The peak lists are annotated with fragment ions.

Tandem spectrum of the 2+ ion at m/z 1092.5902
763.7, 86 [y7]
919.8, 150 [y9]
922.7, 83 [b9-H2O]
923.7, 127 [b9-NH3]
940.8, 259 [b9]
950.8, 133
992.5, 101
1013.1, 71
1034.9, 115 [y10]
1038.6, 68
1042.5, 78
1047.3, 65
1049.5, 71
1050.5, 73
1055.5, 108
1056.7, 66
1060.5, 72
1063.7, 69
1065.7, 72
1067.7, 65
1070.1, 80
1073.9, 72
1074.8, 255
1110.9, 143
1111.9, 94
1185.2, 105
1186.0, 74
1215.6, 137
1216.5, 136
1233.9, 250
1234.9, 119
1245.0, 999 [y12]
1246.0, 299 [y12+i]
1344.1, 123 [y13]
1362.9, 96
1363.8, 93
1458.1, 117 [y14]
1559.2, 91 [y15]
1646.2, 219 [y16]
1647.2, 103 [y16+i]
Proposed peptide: PTLNISTNVPLDGVSTSDILK
Match confidence: high, 90%
Modifications: none | Molecular formula: C95H162N24O34 | Calculated mass: 2183.1685 Da | Backbone bonds with an ion: 8 of 20 | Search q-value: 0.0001 | Observed mass: 2183.166 Da

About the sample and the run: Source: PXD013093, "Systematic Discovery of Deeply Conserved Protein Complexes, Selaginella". The sample analysed here came from Selaginella moellendorffii. The sample: run type: fraction series; material: green tissue; extract: native protein extract, size exclusion chromatography; fraction: SEC fraction 26. Proteins were proteolysed with trypsin. Source instrument: Orbitrap Fusion Lumos. Fragments were measured at unit resolution, so match them within 0.5 m/z.